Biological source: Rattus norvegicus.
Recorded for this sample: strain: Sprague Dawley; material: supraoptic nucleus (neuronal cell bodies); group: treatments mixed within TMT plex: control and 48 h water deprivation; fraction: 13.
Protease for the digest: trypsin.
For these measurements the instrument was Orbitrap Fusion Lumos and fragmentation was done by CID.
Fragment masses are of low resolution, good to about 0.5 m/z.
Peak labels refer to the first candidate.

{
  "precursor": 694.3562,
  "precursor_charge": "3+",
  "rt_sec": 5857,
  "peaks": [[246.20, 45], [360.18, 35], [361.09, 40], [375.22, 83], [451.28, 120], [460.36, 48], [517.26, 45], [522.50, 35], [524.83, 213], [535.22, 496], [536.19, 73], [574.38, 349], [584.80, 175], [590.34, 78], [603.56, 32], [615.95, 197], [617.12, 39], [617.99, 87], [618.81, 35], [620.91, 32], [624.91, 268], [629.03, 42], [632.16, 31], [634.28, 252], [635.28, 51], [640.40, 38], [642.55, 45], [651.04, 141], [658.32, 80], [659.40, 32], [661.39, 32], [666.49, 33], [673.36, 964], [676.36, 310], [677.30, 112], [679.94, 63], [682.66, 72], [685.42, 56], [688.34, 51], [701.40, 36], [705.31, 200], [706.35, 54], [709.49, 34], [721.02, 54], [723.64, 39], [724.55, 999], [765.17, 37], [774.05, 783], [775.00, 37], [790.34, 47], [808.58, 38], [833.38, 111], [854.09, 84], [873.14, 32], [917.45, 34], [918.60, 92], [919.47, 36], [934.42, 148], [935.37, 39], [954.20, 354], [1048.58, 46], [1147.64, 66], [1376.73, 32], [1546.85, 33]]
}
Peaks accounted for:
y2: 246.20
y3: 375.22
y4: 535.22
y5: 634.28
y6: 705.31
y7: 833.38
y8: 934.42
b3: 590.34
b5: 790.34
b7: 1048.58
b7^2: 524.83
b8: 1147.64
b8^2: 574.38
b9^2: 624.91
b10: 1376.73
b11^2: 724.55
b12: 1546.85
b12^2: 774.05
b13^2: 854.09
b14^2: 918.60
b15^2: 954.20
b9-H2O^2: 615.95
b10-H2O^2: 679.94
a4: 661.39
y4 13C: 536.19
y5 13C: 635.28
y6 13C: 706.35
y8 13C: 935.37
Peptide candidates:
1. (tmtpro)-DVAVTEEVTQAVC(cam)EAR [near certain]
PTMs: a TMTpro tag on the N-terminus and carbamidomethylation on C13
Monoisotopic mass: 2080.0431 Da
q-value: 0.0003
Protein: Filamin binding LIM protein 1 (Fblim1, A0ABK0LP70)
Protein's organism: Rattus norvegicus